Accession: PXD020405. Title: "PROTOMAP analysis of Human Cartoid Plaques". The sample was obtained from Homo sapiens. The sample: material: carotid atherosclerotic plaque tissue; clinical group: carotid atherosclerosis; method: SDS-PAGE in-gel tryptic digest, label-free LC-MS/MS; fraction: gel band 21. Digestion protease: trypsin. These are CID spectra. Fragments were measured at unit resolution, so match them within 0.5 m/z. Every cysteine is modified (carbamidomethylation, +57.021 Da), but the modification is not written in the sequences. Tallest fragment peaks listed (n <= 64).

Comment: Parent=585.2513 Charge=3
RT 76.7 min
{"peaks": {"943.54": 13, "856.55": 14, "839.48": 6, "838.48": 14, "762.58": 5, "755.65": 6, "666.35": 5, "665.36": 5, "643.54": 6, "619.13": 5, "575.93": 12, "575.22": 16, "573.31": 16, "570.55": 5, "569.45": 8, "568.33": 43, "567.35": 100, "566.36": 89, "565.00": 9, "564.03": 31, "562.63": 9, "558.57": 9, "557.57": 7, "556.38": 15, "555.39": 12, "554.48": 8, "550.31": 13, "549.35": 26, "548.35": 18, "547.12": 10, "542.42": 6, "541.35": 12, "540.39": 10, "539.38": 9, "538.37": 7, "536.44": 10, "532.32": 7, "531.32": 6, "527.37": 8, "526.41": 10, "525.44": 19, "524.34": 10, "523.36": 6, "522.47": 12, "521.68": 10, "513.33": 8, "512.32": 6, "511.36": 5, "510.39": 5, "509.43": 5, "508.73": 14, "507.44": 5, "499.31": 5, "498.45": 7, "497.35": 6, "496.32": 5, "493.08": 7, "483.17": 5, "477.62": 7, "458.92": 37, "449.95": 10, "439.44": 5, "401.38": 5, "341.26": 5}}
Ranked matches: none found
Measured neutral mass: 1752.732 Da